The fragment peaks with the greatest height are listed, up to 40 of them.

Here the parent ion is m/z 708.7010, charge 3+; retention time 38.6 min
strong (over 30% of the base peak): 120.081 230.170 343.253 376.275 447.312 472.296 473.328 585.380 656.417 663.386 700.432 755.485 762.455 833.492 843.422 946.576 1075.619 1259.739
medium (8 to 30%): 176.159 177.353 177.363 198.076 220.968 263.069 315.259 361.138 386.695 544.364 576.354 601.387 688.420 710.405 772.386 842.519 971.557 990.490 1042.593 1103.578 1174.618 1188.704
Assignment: (tmt)-VC(cam)PEGAFLADM(ox)SGAPK(tmt)
P(correct): 99%
Formula: C87[13C]8H152N20[15N]2O28S2 | Monoisotopic mass: 2123.0797 Da | Bond coverage: 10 of 15 | Measured neutral mass: 2123.081 Da
Ion assignments: 120.081 imm F | 230.170 intact tag | 376.275 y1+ | 473.328 y2+ | 544.364 y3+ | 601.387 y4+ | 688.420 y5+ | 772.386 b5+ | 843.422 b6+ | 990.490 b7+ | 1103.578 b8+ | 1174.618 b9+
Likely interfering peptide: (tmt)-LELAVSEAK(tmt), 2+, precursor 709.44. Ions: 447.312 y2+ | 472.296 b2+ | 576.354 y3+ | 585.380 b3+ | 656.417 b4+ | 663.386 y4+ | 755.485 b5+ | 762.455 y5+ | 833.492 y6+ | 842.519 b6+ | 946.576 y7+ | 971.557 b7+ | 1042.593 b8+ | 1075.619 y8+

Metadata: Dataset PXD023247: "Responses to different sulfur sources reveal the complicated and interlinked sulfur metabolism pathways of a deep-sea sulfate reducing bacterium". The sample material stems from Oceanidesulfovibrio marinus. Sample details: run type: fraction series; strain: CS1; material: cells. Proteins were subjected to digestion with trypsin. Measured on Q Exactive Plus (HCD).